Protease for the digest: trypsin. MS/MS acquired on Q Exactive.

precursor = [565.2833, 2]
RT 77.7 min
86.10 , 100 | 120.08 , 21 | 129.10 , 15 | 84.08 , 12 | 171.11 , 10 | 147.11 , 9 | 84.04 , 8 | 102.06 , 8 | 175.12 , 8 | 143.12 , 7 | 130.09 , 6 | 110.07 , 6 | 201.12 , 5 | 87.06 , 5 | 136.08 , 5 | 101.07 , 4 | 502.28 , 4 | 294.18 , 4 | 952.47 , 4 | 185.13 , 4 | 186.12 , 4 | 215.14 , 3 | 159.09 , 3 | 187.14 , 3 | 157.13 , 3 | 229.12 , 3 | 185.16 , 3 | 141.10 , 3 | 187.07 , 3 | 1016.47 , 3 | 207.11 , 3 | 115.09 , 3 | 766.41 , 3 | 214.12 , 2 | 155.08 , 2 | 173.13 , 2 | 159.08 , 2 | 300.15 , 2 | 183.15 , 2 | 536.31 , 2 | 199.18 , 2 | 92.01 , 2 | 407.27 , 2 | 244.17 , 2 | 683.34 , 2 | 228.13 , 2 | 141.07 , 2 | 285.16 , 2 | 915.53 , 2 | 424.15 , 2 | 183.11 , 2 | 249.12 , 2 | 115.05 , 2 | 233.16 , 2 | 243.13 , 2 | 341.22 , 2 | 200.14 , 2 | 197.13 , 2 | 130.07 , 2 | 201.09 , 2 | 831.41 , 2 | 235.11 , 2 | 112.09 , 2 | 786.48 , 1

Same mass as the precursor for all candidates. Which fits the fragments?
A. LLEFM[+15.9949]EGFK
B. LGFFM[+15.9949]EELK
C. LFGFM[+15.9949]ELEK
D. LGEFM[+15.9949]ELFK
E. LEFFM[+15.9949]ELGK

Pick D, LGEFM[+15.9949]ELFK.

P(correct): 0.99
Matched peaks:
- y1, 147.11
- y2, 294.18
- y3, 407.27
- y4, 536.31
- y5, 683.34
- y8, 1016.47
- b2, 171.11
- b3, 300.15
- y1-H2O, 129.10
- y1-NH3, 130.09
- y6-CH4SO, 766.41
- y8-CH4SO, 952.47
- a2, 143.12
- int GE-CO, 159.08
- int GE, 187.07
- int EL-CO, 215.14
- int EL, 243.13
- int EFM[+15.9949], 424.15
- imm. E-H2O, 84.04
- imm. K-NH3, 84.08
- imm. L/I, 86.10
- imm. E, 102.06
- imm. F, 120.08